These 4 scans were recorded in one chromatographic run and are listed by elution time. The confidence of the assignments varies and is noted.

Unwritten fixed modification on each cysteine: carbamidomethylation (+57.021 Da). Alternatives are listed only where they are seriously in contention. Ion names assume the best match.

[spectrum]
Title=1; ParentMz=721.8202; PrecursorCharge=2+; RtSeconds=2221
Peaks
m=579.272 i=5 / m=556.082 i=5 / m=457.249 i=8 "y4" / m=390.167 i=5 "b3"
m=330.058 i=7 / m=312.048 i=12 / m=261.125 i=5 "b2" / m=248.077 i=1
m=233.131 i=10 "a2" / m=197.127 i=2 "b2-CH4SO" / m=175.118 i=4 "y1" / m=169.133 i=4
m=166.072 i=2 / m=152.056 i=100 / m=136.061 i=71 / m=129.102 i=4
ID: M(ox)LETLSQS(ph)PQGR
Probability correct: 35%
Also possible: M(ox)LETLS(ph)QSPQGR (15%); M(ox)LET(ph)LSQSPQGR (5%); another sequence or form (45%)

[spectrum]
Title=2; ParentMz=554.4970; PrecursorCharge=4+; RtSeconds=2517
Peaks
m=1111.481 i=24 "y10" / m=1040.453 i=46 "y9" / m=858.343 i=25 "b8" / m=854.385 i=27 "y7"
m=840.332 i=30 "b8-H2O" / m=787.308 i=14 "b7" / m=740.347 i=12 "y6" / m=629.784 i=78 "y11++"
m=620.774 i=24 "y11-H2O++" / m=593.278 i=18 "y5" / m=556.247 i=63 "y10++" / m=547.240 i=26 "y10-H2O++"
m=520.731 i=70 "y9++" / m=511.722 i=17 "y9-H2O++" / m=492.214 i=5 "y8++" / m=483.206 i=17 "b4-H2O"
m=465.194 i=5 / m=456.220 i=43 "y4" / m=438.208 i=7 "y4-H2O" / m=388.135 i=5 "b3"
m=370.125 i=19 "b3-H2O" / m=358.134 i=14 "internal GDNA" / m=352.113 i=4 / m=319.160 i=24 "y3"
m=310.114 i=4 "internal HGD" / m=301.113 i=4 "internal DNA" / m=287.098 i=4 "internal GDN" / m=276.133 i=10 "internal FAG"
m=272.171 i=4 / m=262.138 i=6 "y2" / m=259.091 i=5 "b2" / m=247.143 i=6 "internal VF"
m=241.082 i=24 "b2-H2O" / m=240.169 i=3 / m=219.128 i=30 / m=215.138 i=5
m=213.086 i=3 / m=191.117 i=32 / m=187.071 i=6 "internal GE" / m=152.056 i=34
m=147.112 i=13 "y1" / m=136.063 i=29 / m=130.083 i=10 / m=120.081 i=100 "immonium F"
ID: EEELGDNAVFAGENFHHGDK
Probability correct: 99%

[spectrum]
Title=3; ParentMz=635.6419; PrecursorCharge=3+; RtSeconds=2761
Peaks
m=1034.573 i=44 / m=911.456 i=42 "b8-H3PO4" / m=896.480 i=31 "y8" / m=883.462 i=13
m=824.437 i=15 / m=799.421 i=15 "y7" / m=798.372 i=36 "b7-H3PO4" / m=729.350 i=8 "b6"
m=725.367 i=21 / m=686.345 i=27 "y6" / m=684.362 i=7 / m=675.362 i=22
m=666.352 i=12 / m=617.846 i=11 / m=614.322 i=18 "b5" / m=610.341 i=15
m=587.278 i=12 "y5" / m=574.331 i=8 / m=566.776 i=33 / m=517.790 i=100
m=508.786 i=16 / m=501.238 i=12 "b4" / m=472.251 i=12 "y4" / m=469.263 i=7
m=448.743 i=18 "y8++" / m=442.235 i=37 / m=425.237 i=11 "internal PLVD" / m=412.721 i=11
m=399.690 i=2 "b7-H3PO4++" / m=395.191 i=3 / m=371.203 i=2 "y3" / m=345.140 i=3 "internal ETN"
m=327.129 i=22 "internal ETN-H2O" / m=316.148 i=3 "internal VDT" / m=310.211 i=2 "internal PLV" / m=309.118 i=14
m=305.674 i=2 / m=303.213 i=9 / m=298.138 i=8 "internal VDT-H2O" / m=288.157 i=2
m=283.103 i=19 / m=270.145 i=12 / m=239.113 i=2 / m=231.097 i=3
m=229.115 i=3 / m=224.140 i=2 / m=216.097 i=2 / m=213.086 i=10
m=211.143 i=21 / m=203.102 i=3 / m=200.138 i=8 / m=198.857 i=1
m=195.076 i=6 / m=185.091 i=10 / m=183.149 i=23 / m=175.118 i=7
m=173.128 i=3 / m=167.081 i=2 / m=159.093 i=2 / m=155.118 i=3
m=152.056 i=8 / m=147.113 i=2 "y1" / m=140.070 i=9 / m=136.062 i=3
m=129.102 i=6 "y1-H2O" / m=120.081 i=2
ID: RETNLDS(ph)LPLVDTHSK
Probability correct: 99%

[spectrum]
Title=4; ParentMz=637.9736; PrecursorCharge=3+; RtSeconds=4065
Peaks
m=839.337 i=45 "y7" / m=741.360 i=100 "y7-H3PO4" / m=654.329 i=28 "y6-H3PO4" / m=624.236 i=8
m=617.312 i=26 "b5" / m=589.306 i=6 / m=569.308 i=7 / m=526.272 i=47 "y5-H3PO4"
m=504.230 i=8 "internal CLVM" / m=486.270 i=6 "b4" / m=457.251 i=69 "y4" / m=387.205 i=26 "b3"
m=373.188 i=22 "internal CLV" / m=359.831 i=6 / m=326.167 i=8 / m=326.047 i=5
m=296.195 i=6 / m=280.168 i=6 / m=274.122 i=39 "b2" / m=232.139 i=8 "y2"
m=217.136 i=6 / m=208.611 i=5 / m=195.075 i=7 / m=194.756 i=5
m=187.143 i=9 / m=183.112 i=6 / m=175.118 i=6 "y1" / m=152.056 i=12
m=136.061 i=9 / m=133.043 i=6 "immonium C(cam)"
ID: ICLVMLETLSQS(ph)PQGR
Probability correct: 99%

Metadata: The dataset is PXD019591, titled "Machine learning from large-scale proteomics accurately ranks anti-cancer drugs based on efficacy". The sample was sourced from Homo sapiens. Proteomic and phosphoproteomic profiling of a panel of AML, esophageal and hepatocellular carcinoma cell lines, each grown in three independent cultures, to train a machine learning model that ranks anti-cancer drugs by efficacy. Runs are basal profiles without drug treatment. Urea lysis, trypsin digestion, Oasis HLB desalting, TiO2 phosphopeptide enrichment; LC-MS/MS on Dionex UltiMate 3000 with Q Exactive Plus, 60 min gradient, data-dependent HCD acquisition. Conditions of this sample: material: cancer cell line. The digestion used trypsin. MS used: Q Exactive Plus.